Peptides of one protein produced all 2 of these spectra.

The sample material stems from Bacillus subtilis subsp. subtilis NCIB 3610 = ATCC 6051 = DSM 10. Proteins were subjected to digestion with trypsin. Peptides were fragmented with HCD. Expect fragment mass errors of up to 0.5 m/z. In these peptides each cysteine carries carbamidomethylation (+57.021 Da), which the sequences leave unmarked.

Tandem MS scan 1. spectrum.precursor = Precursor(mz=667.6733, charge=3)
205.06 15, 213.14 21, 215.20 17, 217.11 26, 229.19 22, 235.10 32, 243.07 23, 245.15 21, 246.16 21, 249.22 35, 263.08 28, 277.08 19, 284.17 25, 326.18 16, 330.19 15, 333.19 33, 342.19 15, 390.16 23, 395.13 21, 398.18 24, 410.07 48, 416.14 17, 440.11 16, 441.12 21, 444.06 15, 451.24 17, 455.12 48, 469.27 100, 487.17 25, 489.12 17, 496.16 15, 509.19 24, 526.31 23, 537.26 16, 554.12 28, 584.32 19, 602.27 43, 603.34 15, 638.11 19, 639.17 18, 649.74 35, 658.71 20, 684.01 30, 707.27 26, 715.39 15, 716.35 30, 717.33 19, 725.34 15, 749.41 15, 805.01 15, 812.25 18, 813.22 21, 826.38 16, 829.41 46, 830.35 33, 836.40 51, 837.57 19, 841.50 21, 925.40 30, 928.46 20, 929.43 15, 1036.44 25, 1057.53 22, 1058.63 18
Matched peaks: 246.16 -> y2 +VK, 333.19 -> y3 +S, 707.27 -> y6 +NFI, 836.40 -> y7 +E, 1036.44 -> y9 +SI, 205.06 -> b2 +FG, 390.16 -> b4 +GQ, 489.12 -> b5 +V, 602.27 -> b6 +L, 603.34 -> b6 isotope, 837.57 -> y7 isotope
Proposed sequence: FGGQVLDTM[Oxidation]SIENFISVK [0.99]

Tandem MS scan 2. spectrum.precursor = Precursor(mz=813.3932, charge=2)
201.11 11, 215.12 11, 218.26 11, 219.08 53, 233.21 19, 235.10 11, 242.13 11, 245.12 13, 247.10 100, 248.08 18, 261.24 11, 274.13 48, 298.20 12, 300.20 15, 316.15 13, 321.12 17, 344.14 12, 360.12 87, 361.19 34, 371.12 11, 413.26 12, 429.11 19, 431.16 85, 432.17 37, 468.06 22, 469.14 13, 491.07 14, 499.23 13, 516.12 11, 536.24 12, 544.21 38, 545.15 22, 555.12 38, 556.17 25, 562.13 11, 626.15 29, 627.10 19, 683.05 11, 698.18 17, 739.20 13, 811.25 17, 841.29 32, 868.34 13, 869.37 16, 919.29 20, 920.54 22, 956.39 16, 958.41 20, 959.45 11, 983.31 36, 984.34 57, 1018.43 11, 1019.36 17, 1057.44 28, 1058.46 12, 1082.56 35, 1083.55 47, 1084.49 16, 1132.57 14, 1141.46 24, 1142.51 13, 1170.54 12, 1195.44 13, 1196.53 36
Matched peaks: 321.12 -> y3 +SSK, 468.06 -> y4 +M[Oxidation], 555.12 -> y5 +S, 626.15 -> y6 +A, 739.20 -> y7 +L, 868.34 -> y8 +E, 983.31 -> y9 +D, 1082.56 -> y10 +V, 1195.44 -> y11 +L, 247.10 -> b2 +DM, 360.12 -> b3 +L, 431.16 -> b4 +A, 544.21 -> b5 +L, 413.26 -> b4-H2O, 869.37 -> b8-H2O, 219.08 -> a2, 516.12 -> a5
Proposed sequence: DMLALVDELASM[Oxidation]SSK [0.99]

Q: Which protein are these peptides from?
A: NADH dehydrogenase (ahpF, P42974).

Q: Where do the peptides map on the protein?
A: DMLALVDELASMSSK (36-50), FGGQVLDTMSIENFISVK (241-258).

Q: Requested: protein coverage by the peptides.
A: 33 of 509 residues; coverage 6%.